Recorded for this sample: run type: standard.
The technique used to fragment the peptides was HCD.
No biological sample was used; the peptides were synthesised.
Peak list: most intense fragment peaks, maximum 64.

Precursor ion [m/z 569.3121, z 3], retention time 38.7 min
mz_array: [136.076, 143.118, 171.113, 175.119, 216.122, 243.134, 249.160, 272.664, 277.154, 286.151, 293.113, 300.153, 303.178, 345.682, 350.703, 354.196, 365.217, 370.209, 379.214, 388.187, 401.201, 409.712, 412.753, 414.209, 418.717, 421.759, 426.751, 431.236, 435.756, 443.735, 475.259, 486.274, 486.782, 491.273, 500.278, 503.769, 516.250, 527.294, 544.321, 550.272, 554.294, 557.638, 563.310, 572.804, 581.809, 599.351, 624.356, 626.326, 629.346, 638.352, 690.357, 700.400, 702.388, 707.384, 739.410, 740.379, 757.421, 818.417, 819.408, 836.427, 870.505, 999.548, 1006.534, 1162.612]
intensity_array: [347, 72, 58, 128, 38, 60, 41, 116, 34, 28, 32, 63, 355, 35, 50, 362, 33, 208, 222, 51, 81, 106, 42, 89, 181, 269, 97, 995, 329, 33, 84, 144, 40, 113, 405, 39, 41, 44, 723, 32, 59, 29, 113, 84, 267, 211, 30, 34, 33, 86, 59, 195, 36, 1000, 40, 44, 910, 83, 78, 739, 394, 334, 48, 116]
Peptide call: ERTVLTGIEYLQQR
Certainty: 0.99
Molecular formula: C74H124N22O24
Theoretical neutral mass: 1704.9159 Da
Mass error: -0.8 ppm
Bonds covered: 10 of 13
Matched peaks:
y1 175.119
y2 303.178
y3 431.236
y3(2+) 216.122
y4 544.321
y4(2+) 272.664
y5 707.384
y5(2+) 354.196
y6 836.427
y6(2+) 418.717
y7(2+) 475.259
y8 1006.534
y8(2+) 503.769
y9(2+) 554.294
b2 286.151
b5 599.351
b6 700.400
b6(2+) 350.703
b7 757.421
b7(2+) 379.214
b8 870.505
b8(2+) 435.756
b9 999.548
b9(2+) 500.278
b10 1162.612
b10(2+) 581.809
b11(2+) 638.352
b12(2+) 702.388
y3-NH3 414.209
y4-NH3 527.294
y5-NH3 690.357
y5-NH3(2+) 345.682
y6-H2O 818.417
y6-NH3 819.408
y6-H2O(2+) 409.712
b7-H2O 739.410
b7-H2O(2+) 370.209
b8-H2O(2+) 426.751
b9-H2O(2+) 491.273
b10-H2O(2+) 572.804
b11-H2O(2+) 629.346
prec-H2O(3+) 563.310
int(GI-CO) 143.118
int(GI) 171.113
int(IE) 243.134
int(YL-CO) 249.160
int(YL) 277.154
int(EY) 293.113
int(GIE) 300.153
int(TGIE) 401.201
immonium Y 136.076